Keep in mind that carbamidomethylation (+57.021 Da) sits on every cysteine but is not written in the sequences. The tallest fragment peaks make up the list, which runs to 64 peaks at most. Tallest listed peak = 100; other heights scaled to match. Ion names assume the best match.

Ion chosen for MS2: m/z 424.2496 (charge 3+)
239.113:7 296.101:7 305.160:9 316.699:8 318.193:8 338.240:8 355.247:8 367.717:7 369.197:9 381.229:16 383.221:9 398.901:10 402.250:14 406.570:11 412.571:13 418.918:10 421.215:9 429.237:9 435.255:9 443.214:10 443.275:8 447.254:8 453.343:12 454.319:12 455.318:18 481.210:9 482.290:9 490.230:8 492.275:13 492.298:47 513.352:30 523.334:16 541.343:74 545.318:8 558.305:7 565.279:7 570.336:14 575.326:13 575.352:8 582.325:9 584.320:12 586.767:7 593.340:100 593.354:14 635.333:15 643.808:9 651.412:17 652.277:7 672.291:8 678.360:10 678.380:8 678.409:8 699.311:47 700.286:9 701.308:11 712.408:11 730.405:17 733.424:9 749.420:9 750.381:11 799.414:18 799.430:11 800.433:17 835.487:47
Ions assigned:
  305.160 y2-NH3
  355.247 b3
  381.229 b7-H2O++
  454.319 b4
  492.298 y4
  513.352 a5
  523.334 b5-H2O
  541.343 b5
  575.326 y5-H2O
  593.340 y5
  678.409 b6
  730.405 y6
  799.414 y7-H2O
First choice: RVVVSHTGIFR
Certainty: very strong
Modifications: none
Chemical formula: C57H95N19O14
Backbone bonds with an ion: 5 of 10
Organism: Chryseobacterium nematophagum
Stretches of unproven order: R1-V3, G8-R11

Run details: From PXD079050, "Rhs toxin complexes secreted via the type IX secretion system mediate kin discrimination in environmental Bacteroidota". This one is from Chryseobacterium nematophagum. Conditions of this sample: material: culture supernatant (secreted proteins); genotype: wild type; time: overnight culture; extract: TCA precipitation. For digestion, trypsin was used. The measurements were made on timsTOF HT.